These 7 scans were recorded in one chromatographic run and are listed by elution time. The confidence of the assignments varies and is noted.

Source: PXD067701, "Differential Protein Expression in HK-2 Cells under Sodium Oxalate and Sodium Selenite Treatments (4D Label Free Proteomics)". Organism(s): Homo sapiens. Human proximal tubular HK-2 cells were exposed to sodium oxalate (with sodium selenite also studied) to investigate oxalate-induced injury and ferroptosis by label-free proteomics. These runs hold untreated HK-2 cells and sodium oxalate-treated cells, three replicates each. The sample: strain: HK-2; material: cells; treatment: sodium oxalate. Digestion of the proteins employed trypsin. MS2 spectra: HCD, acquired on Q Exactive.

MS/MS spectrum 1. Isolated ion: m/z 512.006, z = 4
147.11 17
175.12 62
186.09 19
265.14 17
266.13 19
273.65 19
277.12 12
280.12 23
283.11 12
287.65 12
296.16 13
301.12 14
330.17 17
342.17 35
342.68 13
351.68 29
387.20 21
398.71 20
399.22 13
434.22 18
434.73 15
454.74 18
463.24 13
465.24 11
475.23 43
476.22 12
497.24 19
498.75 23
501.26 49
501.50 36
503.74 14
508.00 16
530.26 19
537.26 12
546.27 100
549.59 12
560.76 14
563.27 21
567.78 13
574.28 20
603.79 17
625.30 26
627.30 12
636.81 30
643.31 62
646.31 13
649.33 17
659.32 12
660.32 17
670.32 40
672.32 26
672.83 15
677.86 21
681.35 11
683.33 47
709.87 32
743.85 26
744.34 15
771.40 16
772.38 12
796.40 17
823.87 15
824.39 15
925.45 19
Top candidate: HQK(+43.01)HQAFEAELHANADR (prob. 85%)
Annotated peaks:
147.11 17 ?
175.12 62 y1
186.09 19 int. AN
265.14 17 ?
266.13 19 b2
273.65 19 ?
277.12 12 ?
280.12 23 ?
283.11 12 ?
287.65 12 b4++
296.16 13 ?
301.12 14 int. NAD
330.17 17 ?
342.17 35 y6++
342.68 13 b5-H2O++
351.68 29 b5++
387.20 21 b6++
398.71 20 y7++
399.22 13 ?
434.22 18 ?
434.73 15 ?
454.74 18 ?
463.24 13 y8++
465.24 11 ?
475.23 43 y4
476.22 12 int. QAFE
497.24 19 ?
498.75 23 y9++
501.26 49 ?
501.50 36 ?
503.74 14 ?
508.00 16 ?
530.26 19 ?
537.26 12 ?
546.27 100 y5
549.59 12 ?
560.76 14 b9++
563.27 21 y10++
567.78 13 ?
574.28 20 b4
603.79 17 ?
625.30 26 b10++
627.30 12 ?
636.81 30 y11++
643.31 62 ?
646.31 13 ?
649.33 17 ?
659.32 12 ?
660.32 17 ?
670.32 40 ?
672.32 26 y12++
672.83 15 b11-H2O++
677.86 21 ?
681.35 11 ?
683.33 47 y6
709.87 32 ?
743.85 26 ?
744.34 15 ?
771.40 16 ?
772.38 12 ?
796.40 17 y7
823.87 15 ?
824.39 15 ?
925.45 19 y8

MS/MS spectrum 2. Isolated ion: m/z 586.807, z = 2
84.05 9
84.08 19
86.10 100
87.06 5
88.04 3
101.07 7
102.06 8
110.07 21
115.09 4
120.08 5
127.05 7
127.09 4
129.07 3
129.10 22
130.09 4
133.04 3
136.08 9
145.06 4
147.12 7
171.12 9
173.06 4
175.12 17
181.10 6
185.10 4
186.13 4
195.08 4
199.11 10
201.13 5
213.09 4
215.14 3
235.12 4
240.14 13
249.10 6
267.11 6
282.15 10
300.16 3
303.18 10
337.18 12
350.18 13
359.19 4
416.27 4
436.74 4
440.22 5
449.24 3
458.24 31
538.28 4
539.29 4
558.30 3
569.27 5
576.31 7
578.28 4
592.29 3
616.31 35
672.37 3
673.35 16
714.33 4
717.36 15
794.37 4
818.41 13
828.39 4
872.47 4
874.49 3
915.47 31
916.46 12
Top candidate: GSLPTTPSEQR (prob. 99%)
Annotated peaks:
84.05 9 immonium E-H2O
84.08 19 ?
86.10 100 immonium L/I
87.06 5 ?
88.04 3 ?
101.07 7 immonium Q
102.06 8 immonium E
110.07 21 ?
115.09 4 ?
120.08 5 ?
127.05 7 b2-H2O
127.09 4 ?
129.07 3 ?
129.10 22 ?
130.09 4 ?
133.04 3 ?
136.08 9 ?
145.06 4 b2
147.12 7 ?
171.12 9 int. PT-CO
173.06 4 ?
175.12 17 y1
181.10 6 int. PT-H2O
185.10 4 int. PS
186.13 4 ?
195.08 4 ?
199.11 10 int. PT
201.13 5 int. SL
213.09 4 ?
215.14 3 ?
235.12 4 ?
240.14 13 b3-H2O
249.10 6 ?
267.11 6 ?
282.15 10 int. PTT-H2O
300.16 3 int. PTT
303.18 10 y2
337.18 12 ?
350.18 13 y6-H2O++
359.19 4 y6++
416.27 4 ?
436.74 4 ?
440.22 5 ?
449.24 3 y8-H2O++
458.24 31 y8++
538.28 4 ?
539.29 4 b6-H2O
558.30 3 ?
569.27 5 ?
576.31 7 ?
578.28 4 ?
592.29 3 ?
616.31 35 y5
672.37 3 ?
673.35 16 ?
714.33 4 ?
717.36 15 y6
794.37 4 ?
818.41 13 y7
828.39 4 ?
872.47 4 ?
874.49 3 ?
915.47 31 y8
916.46 12 ?

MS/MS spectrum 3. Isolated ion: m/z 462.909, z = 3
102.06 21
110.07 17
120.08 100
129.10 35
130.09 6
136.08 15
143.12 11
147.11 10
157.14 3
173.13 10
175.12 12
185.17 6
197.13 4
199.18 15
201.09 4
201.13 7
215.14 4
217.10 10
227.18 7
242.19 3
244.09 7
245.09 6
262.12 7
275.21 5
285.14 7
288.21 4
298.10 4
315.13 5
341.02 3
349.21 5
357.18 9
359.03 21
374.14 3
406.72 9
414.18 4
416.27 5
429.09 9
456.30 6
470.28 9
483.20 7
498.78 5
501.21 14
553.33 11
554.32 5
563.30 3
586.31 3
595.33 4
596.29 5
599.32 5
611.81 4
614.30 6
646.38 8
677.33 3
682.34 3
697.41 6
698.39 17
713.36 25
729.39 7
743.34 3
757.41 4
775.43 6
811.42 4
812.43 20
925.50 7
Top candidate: FNEALVC(+57.02)HQIR (prob. 99%)
Annotated peaks:
102.06 21 immonium E
110.07 17 immonium H
120.08 100 immonium F
129.10 35 ?
130.09 6 ?
136.08 15 ?
143.12 11 ?
147.11 10 ?
157.14 3 ?
173.13 10 ?
175.12 12 y1
185.17 6 ?
197.13 4 ?
199.18 15 ?
201.09 4 ?
201.13 7 ?
215.14 4 ?
217.10 10 ?
227.18 7 ?
242.19 3 ?
244.09 7 ?
245.09 6 b2-NH3
262.12 7 b2
275.21 5 ?
285.14 7 ?
288.21 4 y2
298.10 4 ?
315.13 5 ?
341.02 3 ?
349.21 5 ?
357.18 9 y5++
359.03 21 ?
374.14 3 b3-NH3
406.72 9 y6++
414.18 4 ?
416.27 5 y3
429.09 9 ?
456.30 6 ?
470.28 9 ?
483.20 7 ?
498.78 5 y8++
501.21 14 ?
553.33 11 y4
554.32 5 ?
563.30 3 y9++
586.31 3 ?
595.33 4 ?
596.29 5 ?
599.32 5 ?
611.81 4 y10-NH3++
614.30 6 ?
646.38 8 ?
677.33 3 ?
682.34 3 ?
697.41 6 ?
698.39 17 ?
713.36 25 y5
729.39 7 ?
743.34 3 ?
757.41 4 ?
775.43 6 ?
811.42 4 ?
812.43 20 y6
925.50 7 ?

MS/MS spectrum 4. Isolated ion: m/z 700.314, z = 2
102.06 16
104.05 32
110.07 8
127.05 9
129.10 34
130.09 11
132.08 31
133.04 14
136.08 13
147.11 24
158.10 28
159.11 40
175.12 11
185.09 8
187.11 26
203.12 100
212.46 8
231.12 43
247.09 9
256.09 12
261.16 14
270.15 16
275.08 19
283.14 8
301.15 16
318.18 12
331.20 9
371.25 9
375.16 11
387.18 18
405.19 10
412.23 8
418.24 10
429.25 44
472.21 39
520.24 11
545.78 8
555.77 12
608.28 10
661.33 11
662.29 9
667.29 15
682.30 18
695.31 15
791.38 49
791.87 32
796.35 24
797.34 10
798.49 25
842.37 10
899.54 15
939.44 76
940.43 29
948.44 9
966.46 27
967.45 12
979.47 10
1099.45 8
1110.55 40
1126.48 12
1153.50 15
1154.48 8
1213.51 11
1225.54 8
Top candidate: SVNC(+57.02)PFSSQDMK (prob. 99%)
Annotated peaks:
102.06 16 ?
104.05 32 immonium M
110.07 8 ?
127.05 9 ?
129.10 34 y1-H2O
130.09 11 y1-NH3
132.08 31 ?
133.04 14 immonium C(cam)
136.08 13 ?
147.11 24 y1
158.10 28 ?
159.11 40 a2
175.12 11 ?
185.09 8 ?
187.11 26 b2
203.12 100 ?
212.46 8 ?
231.12 43 ?
247.09 9 ?
256.09 12 ?
261.16 14 ?
270.15 16 ?
275.08 19 ?
283.14 8 b3-H2O
301.15 16 b3
318.18 12 ?
331.20 9 ?
371.25 9 ?
375.16 11 ?
387.18 18 ?
405.19 10 ?
412.23 8 ?
418.24 10 ?
429.25 44 ?
472.21 39 ?
520.24 11 ?
545.78 8 ?
555.77 12 ?
608.28 10 y5
661.33 11 ?
662.29 9 ?
667.29 15 ?
682.30 18 ?
695.31 15 y6
791.38 49 ?
791.87 32 ?
796.35 24 ?
797.34 10 ?
798.49 25 ?
842.37 10 ?
899.54 15 ?
939.44 76 y8
940.43 29 ?
948.44 9 ?
966.46 27 ?
967.45 12 ?
979.47 10 ?
1099.45 8 ?
1110.55 40 ?
1126.48 12 ?
1153.50 15 ?
1154.48 8 ?
1213.51 11 y10
1225.54 8 ?

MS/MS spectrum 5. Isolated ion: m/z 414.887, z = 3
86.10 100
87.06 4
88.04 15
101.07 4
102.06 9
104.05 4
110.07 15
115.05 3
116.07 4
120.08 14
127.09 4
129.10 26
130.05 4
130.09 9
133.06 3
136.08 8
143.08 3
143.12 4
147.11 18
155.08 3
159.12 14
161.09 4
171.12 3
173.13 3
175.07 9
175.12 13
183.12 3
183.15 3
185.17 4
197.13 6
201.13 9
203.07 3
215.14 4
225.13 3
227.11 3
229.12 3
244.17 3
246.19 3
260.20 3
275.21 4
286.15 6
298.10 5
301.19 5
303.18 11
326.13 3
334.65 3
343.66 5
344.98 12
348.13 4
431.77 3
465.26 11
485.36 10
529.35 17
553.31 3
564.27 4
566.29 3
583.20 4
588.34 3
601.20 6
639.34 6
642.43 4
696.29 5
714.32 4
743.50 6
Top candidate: DSC(+57.02)HTLLLQR (prob. 98%)
Annotated peaks:
86.10 100 immonium L/I
87.06 4 ?
88.04 15 a1
101.07 4 immonium Q
102.06 9 ?
104.05 4 ?
110.07 15 immonium H
115.05 3 ?
116.07 4 ?
120.08 14 ?
127.09 4 ?
129.10 26 ?
130.05 4 ?
130.09 9 ?
133.06 3 ?
136.08 8 ?
143.08 3 ?
143.12 4 ?
147.11 18 ?
155.08 3 ?
159.12 14 ?
161.09 4 ?
171.12 3 ?
173.13 3 ?
175.07 9 a2
175.12 13 y1
183.12 3 ?
183.15 3 ?
185.17 4 ?
197.13 6 ?
201.13 9 ?
203.07 3 b2
215.14 4 ?
225.13 3 ?
227.11 3 ?
229.12 3 ?
244.17 3 ?
246.19 3 ?
260.20 3 ?
275.21 4 ?
286.15 6 y2-NH3
298.10 5 int. C(+57.02)H
301.19 5 ?
303.18 11 y2
326.13 3 ?
334.65 3 ?
343.66 5 ?
344.98 12 ?
348.13 4 ?
431.77 3 y7-H2O++
465.26 11 ?
485.36 10 ?
529.35 17 y4
553.31 3 ?
564.27 4 ?
566.29 3 ?
583.20 4 b5-H2O
588.34 3 ?
601.20 6 b5
639.34 6 ?
642.43 4 y5
696.29 5 b6-H2O
714.32 4 ?
743.50 6 y6

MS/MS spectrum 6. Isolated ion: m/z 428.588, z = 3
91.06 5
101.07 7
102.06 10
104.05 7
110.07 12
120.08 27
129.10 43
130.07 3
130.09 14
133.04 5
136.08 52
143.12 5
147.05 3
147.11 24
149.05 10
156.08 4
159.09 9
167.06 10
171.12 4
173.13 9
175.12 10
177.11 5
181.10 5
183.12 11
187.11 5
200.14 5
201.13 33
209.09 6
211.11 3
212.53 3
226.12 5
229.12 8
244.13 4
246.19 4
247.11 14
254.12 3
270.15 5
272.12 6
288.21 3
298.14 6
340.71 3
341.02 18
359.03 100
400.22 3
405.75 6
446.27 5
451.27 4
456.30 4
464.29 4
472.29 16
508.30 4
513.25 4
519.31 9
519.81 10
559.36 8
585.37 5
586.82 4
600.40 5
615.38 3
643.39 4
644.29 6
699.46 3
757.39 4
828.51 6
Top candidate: DLQVEVKPSIR (prob. 99%)
Annotated peaks:
91.06 5 ?
101.07 7 immonium Q
102.06 10 immonium E
104.05 7 ?
110.07 12 ?
120.08 27 ?
129.10 43 ?
130.07 3 ?
130.09 14 ?
133.04 5 ?
136.08 52 ?
143.12 5 ?
147.05 3 ?
147.11 24 ?
149.05 10 ?
156.08 4 ?
159.09 9 ?
167.06 10 ?
171.12 4 ?
173.13 9 ?
175.12 10 y1
177.11 5 ?
181.10 5 ?
183.12 11 ?
187.11 5 ?
200.14 5 ?
201.13 33 a2
209.09 6 ?
211.11 3 b2-H2O
212.53 3 ?
226.12 5 ?
229.12 8 b2
244.13 4 ?
246.19 4 ?
247.11 14 ?
254.12 3 ?
270.15 5 ?
272.12 6 ?
288.21 3 y2
298.14 6 ?
340.71 3 ?
341.02 18 ?
359.03 100 ?
400.22 3 ?
405.75 6 y7-H2O++
446.27 5 ?
451.27 4 ?
456.30 4 ?
464.29 4 y8++
472.29 16 y4
508.30 4 ?
513.25 4 ?
519.31 9 y9-H2O++
519.81 10 y9-NH3++
559.36 8 ?
585.37 5 ?
586.82 4 ?
600.40 5 y5
615.38 3 ?
643.39 4 ?
644.29 6 ?
699.46 3 y6
757.39 4 ?
828.51 6 y7

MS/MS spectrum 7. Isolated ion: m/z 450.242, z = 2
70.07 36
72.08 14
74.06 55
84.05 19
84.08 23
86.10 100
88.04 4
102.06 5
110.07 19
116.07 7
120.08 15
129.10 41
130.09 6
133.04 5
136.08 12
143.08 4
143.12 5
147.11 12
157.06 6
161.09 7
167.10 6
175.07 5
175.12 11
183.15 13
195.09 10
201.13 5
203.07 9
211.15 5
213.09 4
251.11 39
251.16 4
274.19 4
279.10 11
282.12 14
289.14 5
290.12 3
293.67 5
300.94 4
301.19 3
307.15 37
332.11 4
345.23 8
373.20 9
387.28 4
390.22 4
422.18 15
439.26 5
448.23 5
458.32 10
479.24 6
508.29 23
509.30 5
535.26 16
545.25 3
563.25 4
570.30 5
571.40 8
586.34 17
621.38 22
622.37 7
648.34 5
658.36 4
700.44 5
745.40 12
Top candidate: DYLYAVR (prob. 65%)
Annotated peaks:
70.07 36 ?
72.08 14 immonium V
74.06 55 ?
84.05 19 ?
84.08 23 ?
86.10 100 immonium L/I
88.04 4 a1
102.06 5 ?
110.07 19 ?
116.07 7 ?
120.08 15 ?
129.10 41 ?
130.09 6 ?
133.04 5 ?
136.08 12 immonium Y
143.08 4 ?
143.12 5 ?
147.11 12 ?
157.06 6 ?
161.09 7 ?
167.10 6 ?
175.07 5 ?
175.12 11 y1
183.15 13 ?
195.09 10 ?
201.13 5 ?
203.07 9 ?
211.15 5 ?
213.09 4 ?
251.11 39 a2
251.16 4 ?
274.19 4 y2
279.10 11 b2
282.12 14 ?
289.14 5 ?
290.12 3 ?
293.67 5 ?
300.94 4 ?
301.19 3 ?
307.15 37 ?
332.11 4 ?
345.23 8 y3
373.20 9 ?
387.28 4 ?
390.22 4 ?
422.18 15 ?
439.26 5 ?
448.23 5 ?
458.32 10 ?
479.24 6 ?
508.29 23 y4
509.30 5 ?
535.26 16 ?
545.25 3 ?
563.25 4 ?
570.30 5 ?
571.40 8 ?
586.34 17 ?
621.38 22 y5
622.37 7 ?
648.34 5 ?
658.36 4 ?
700.44 5 ?
745.40 12 ?